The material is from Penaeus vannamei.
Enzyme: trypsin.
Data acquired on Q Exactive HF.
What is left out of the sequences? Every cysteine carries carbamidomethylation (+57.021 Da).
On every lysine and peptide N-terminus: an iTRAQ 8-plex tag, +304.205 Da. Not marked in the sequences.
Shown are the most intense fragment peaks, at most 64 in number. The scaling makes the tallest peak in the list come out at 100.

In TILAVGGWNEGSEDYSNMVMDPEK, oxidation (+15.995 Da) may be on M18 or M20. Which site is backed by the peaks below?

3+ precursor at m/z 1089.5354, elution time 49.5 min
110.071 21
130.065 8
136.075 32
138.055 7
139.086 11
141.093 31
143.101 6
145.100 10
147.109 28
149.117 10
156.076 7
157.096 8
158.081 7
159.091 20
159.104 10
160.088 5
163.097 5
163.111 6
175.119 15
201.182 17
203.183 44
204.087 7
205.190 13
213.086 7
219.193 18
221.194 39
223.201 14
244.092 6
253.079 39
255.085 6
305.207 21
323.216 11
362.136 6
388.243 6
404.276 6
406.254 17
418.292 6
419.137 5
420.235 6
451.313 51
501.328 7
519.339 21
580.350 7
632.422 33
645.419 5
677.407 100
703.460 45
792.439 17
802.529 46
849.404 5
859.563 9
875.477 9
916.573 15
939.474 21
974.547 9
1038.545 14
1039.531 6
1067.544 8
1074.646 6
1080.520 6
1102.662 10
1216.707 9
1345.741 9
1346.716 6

The modification is located at M20, i.e. TILAVGGWNEGSEDYSNMVM[+15.9949]DPEK. Compatible with y5 at 939.474 and y6 at 1038.545: M20. Not compatible: M18.

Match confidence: confident
What each peak is:
451.313  y1
580.350  y2
677.407  y3
792.439  y4
939.474  y5
1038.545  y6
406.254  b1
519.339  b2
632.422  b3
703.460  b4
802.529  b5
859.563  b6
916.573  b7
1102.662  b8
1216.707  b9
1345.741  b10
875.477  y5-CH4SO
974.547  y6-CH4SO
501.328  b2-H2O
157.096  VG internal
213.086  DP internal
244.092  NE internal
362.136  VM[+15.9949]D internal
136.075  imm Y
159.091  imm W